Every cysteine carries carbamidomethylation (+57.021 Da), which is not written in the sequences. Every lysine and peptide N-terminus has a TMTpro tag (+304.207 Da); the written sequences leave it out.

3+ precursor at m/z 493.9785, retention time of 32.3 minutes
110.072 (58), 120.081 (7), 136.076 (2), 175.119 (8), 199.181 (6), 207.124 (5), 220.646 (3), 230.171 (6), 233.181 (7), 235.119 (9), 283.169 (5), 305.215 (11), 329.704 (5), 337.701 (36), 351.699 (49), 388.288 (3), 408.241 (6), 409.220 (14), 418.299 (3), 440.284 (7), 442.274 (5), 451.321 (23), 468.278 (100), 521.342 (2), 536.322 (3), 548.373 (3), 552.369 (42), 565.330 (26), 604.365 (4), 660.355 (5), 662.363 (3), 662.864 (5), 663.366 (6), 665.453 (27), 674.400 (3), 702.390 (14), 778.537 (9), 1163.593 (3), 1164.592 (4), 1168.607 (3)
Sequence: YPHLITK, 99%
Chemical formula: C58[13C]14H116N12[15N]4O16
Theoretical neutral mass: 1478.9106 Da
Intensity explained: 73%
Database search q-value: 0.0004
Taxon: Homo sapiens
Observed mass: 1478.914 Da
Order taken from the database: none
Fragment assignments:
* 110.072 = Imm-H
* 136.076 = Imm-Y
* 207.124 = int PH-28
* 235.119 = int PH
* 305.215 = intact tag
* 351.699 = b3^2
* 408.241 = b4^2
* 440.284 = a1
* 451.321 = y1
* 468.278 = b1
* 552.369 = y2
* 565.330 = b2
* 665.453 = y3
* 674.400 = a3
* 702.390 = b3
* 778.537 = y4

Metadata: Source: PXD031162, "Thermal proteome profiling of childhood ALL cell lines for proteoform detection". Taxon: Homo sapiens. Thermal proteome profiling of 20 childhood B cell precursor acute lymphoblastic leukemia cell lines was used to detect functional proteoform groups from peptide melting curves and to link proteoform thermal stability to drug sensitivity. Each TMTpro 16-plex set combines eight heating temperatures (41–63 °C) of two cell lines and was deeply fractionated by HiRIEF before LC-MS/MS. Sample details: material: cells; health: childhood B cell precursor acute lymphoblastic leukemia; extract: soluble protein after heat treatment; fraction: 56. The digestion used trypsin. The peptide ions were fragmented by HCD; the mass spectrometer was Q Exactive HF.